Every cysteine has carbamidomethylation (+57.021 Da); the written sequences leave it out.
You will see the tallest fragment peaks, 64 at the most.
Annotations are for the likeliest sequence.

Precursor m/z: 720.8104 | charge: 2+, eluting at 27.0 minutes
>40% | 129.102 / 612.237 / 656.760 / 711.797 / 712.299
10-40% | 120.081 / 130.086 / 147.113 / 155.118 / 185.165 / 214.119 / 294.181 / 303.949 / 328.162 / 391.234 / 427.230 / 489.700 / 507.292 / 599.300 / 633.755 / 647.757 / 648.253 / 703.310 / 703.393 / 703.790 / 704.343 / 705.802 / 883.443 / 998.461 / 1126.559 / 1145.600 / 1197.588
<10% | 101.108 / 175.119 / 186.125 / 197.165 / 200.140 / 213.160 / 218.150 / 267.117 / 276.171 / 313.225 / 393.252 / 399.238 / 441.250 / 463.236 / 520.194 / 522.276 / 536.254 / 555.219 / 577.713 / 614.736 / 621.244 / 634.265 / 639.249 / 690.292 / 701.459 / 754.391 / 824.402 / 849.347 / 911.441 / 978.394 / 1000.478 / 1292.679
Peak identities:
mz,ion
147.113,y1 +K
218.150,y2 +A
463.236,y4 +MN
614.736,y11^2
213.160,b2 +VL
849.347,b8
978.394,b9 +E
129.102,y1-H2O
130.086,y1-NH3
200.140,y2-H2O
520.194,y9-H2O^2
577.713,y10-NH3^2
185.165,a2
711.797,prec-H2O^2
712.299,prec-NH3^2
101.108,immonium K
Interpretation: VLGNPSNEEMNAK + a calcium ion in place of two protons (+37.947 Da) (site open)
P(correct): 40%
Measured neutral mass: 1439.606 Da

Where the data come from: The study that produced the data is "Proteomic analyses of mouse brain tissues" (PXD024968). Taxon: Mus musculus. Cleaved with trypsin. Instrument = Q Exactive HF; fragmentation = HCD.